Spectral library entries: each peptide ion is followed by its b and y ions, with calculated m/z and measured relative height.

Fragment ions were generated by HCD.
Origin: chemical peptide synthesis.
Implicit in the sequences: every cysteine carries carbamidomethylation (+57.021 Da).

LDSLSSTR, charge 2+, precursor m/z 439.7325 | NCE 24
175.119|29 [y1+], 229.118|494 [b2+], 316.150|165 [b3+], 325.677|29 [y6++], 363.199|117 [y3+], 450.231|688 [y4+], 563.315|179 [y5+], 650.347|999 [y6+]
765.374|502 [y7+]

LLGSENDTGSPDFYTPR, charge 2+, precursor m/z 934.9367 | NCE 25
175.119|29 [y1+], 227.175|145 [b2+], 272.172|435 [y2+], 284.197|62 [b3+], 371.229|60 [b4+], 373.219|443 [y3+], 500.271|81 [b5+], 536.283|177 [y4+]
614.314|53 [b6+], 683.351|236 [y5+], 685.305|26 [y12++], 729.341|148 [b7+], 749.826|16 [y13++], 793.342|42 [y14++], 798.378|35 [y6+], 821.853|286 [y15++]
830.389|79 [b8+], 878.395|151 [y16++], 887.411|49 [b9+], 895.431|999 [y7+], 974.443|155 [b10+], 982.463|227 [y8+], 1039.484|507 [y9+], 1140.532|348 [y10+]
1186.522|45 [b12+], 1255.559|189 [y11+], 1333.591|27 [b13+], 1369.602|267 [y12+], 1496.654|55 [b14+], 1498.645|110 [y13+], 1585.677|33 [y14+], 1597.702|46 [b15+]
1642.698|155 [y15+]

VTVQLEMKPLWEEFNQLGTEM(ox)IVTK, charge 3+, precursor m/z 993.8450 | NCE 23
147.113|54 [y1+], 201.123|71 [b2+], 248.160|229 [y2+], 347.229|147 [y3+], 428.250|83 [b4+], 460.313|44 [y4+], 504.276|15 [y9++], 541.334|84 [b5+]
568.305|16 [y10++], 607.348|73 [y5+], 625.326|32 [y11++], 663.368|15 [b11++], 670.377|81 [b6+], 698.861|25 [y12++], 727.889|63 [b12++], 736.391|89 [y6+]
763.382|19 [y13++], 792.411|124 [b13++], 801.417|90 [b7+], 827.903|13 [y14++], 837.439|139 [y7+], 865.945|61 [b14++], 894.460|999 [y8+], 920.943|14 [y15++]
922.966|94 [b15++], 929.512|88 [b8+], 986.995|348 [b16++], 1007.544|398 [y9+], 1026.011|60 [y17++], 1043.537|155 [b17++], 1072.048|16 [b18++], 1090.059|22 [y18++]
1122.572|13 [b19++], 1135.603|98 [y10+], 1139.649|81 [b10+], 1155.579|70 [y19++], 1220.100|76 [y20++], 1249.646|130 [y11+], 1260.611|27 [b21++], 1276.642|68 [y21++]
1317.153|30 [b22++], 1325.729|64 [b11+], 1340.672|47 [y22++], 1366.687|23 [b23++], 1390.206|21 [y23++], 1396.714|47 [y12+], 1454.771|57 [b12+], 1525.757|24 [y13+]
1583.814|66 [b13+], 1654.799|16 [y14+], 1730.882|28 [b14+], 1844.925|13 [b15+]

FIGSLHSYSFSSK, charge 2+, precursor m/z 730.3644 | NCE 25
147.113|95 [y1+], 234.145|130 [y2+], 261.160|234 [b2+], 318.181|59 [b3+], 321.177|130 [y3+], 405.213|127 [b4+], 468.245|53 [y4+], 471.719|86 [y8++]
518.297|65 [b5+], 528.261|43 [y9++], 555.277|89 [y5+], 571.777|133 [y10++], 600.288|999 [y11++], 655.356|177 [b6+], 656.830|252 [y12++], 718.341|122 [y6+]
742.388|72 [b7+], 805.373|366 [y7+], 905.452|38 [b8+], 942.432|507 [y8+], 992.484|34 [b9+], 1055.516|119 [y9+], 1139.552|36 [b10+], 1142.548|48 [y10+]
1199.569|581 [y11+], 1226.584|54 [b11+], 1312.653|10 [y12+], 1313.616|41 [b12+]

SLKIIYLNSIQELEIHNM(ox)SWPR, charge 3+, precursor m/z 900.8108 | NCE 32
175.119|221 [y1+], 201.123|154 [b2+], 272.172|378 [y2+], 329.218|257 [b3+], 442.302|999 [b4+], 472.214|96 [y7++], 555.386|250 [b5+], 806.361|247 [y6+]
878.428|92 [y14++], 935.449|185 [y15++], 943.420|520 [y7+], 991.991|196 [y16++], 1056.504|373 [y8+], 1073.523|286 [y17++], 1130.065|204 [y18++], 1185.547|244 [y9+]
1186.607|284 [y19++], 1298.631|192 [y10+], 1402.794|100 [b12+], 1427.674|164 [y11+], 1555.732|270 [y12+]

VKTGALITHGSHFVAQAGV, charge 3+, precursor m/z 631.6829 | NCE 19
118.086|172 [y1+], 175.108|438 [y2+], 228.171|212 [b2+], 246.145|322 [y3+], 329.218|28 [b3+], 374.203|74 [y4+], 445.241|70 [y5+], 461.279|28 [b9++]
544.309|59 [y6+], 555.278|23 [y11++], 601.836|47 [b12++], 605.802|15 [y12++], 662.344|16 [y13++], 675.370|119 [b13++], 683.445|16 [b7+], 724.904|301 [b14++]
760.423|333 [b15++], 782.915|105 [y16++], 824.452|999 [b16++], 833.439|746 [y17++], 859.970|785 [b17++], 888.481|616 [b18++], 897.487|83 [y18++], 972.490|22 [y10+]

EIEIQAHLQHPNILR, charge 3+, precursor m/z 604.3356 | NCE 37
175.119|376 [y1+], 306.695|157 [y5++], 372.177|110 [b3+], 375.224|84 [y6++], 401.287|123 [y3+], 515.330|231 [y4+], 564.325|220 [y9++], 599.844|144 [y10++]
612.383|999 [y5+], 663.873|93 [y11++], 720.415|150 [y12++], 749.442|584 [y6+], 784.936|194 [y13++], 877.500|519 [y7+], 990.584|541 [y8+], 1127.643|243 [y9+]
1198.680|147 [y10+]